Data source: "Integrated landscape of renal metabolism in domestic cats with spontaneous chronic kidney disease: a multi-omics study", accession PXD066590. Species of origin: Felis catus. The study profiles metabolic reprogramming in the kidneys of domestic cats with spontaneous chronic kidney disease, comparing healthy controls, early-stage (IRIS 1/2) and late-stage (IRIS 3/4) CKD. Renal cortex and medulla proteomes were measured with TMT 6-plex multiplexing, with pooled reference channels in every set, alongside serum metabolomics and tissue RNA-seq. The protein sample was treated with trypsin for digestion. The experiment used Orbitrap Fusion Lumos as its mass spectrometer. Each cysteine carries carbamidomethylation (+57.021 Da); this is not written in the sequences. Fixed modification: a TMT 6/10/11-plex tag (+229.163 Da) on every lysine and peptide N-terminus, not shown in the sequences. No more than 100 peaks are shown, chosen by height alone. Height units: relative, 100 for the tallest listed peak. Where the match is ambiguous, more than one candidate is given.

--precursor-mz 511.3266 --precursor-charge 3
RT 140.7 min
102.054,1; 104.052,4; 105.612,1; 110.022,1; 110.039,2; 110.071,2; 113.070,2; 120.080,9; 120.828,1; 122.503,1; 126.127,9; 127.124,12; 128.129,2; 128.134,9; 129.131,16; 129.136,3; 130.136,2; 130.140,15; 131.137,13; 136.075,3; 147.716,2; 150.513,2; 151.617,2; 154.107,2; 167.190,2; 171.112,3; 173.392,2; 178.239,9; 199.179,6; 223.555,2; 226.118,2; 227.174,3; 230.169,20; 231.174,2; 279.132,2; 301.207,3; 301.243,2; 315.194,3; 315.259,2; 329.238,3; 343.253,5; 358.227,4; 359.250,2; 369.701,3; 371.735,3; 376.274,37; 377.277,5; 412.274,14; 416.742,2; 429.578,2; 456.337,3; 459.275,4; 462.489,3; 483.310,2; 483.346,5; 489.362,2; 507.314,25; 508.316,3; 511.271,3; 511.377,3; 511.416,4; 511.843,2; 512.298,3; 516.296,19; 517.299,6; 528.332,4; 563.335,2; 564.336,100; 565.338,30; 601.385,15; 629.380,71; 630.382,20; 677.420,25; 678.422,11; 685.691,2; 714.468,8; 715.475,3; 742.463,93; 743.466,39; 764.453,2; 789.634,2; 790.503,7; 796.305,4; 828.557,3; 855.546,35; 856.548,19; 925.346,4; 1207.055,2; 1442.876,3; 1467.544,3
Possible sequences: {"QTGLLLLGMK": 0.99}
Monoisotopic mass: 1530.9573 Da; Error: +0.4 ppm; Share of listed intensity explained: 82%; Bond coverage: 9 of 9; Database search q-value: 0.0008; Protein match: FAD dependent oxidoreductase domain-containing protein (PIPOX, A0ABI8ALK1); Location: 89-98; Organism: Felis catus; Measured neutral mass: 1530.958 Da
Annotation:
* 564.336 = y3
* 742.463 = b5
* 629.380 = b4
* 743.466 = b5 isotope
* 376.274 = y1
* 855.546 = b6
* 565.338 = y3 isotope
* 507.314 = y2
* 677.420 = y4
* 230.169 = cleaved tag
* 630.382 = b4 isotope
* 516.296 = b3
* 856.548 = b6 isotope
* 129.131 = reporter
* 130.140 = reporter
* 601.385 = a4
* 131.137 = reporter
* 127.124 = reporter
* 678.422 = y4 isotope
* 126.127 = reporter
* 128.134 = reporter
* 714.468 = a5
* 790.503 = y5
* 517.299 = b3 isotope
* 199.179 = internal-LL-CO
* 377.277 = y1 isotope
* 459.275 = b2
* 358.227 = b1
* 104.052 = imm. M
* 227.174 = internal-LL
* 715.475 = a5 isotope
* 171.112 = internal-GL
* 508.316 = y2 isotope
* 129.136 = reporter
* 359.250 = y1-NH3
* 231.174 = cleaved tag isotope
* 128.129 = reporter
* 130.136 = reporter